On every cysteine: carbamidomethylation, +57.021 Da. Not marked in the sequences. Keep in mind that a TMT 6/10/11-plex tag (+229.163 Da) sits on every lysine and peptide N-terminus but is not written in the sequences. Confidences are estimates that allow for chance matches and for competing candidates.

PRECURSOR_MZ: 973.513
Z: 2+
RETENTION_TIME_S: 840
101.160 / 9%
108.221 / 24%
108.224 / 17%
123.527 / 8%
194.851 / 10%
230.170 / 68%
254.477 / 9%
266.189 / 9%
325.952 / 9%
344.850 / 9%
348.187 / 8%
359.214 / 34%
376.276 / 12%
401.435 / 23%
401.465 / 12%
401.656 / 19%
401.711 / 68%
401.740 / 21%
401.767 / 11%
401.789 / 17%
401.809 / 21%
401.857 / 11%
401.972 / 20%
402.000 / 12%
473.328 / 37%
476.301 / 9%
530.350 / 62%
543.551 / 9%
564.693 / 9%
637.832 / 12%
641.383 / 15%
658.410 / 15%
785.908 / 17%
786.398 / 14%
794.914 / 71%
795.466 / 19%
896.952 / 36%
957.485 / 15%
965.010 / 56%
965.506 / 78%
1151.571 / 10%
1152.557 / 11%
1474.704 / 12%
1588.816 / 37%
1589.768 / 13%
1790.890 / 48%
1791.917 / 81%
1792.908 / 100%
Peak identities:
376.276 → y1 +K
473.328 → y2 +P
530.350 → y3 +G
658.410 → y4 +Q
795.466 → y5 +H
359.214 → b1 +E
957.485 → b6
1151.571 → b8 +GH
641.383 → y4-NH3
785.908 → y12-NH3^2
965.010 → parent-NH3^2
230.170 → cleaved tag
965.506 → parent-NH3^2 13C
Ranking:
1. EPSREEGHHQGPK [secure, 99%]
Mods: only the fixed ones
Monoisotopic mass: 1945.0172 Da
Share of listed intensity explained: 35%
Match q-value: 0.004
Taxon: Rattus norvegicus
Precursor neutral mass: 1945.011 Da
Stretches of unproven order: P2-E6, G7-H8

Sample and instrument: Derived from Rattus norvegicus. The proteins had been digested by trypsin. Measured on Q Exactive (HCD).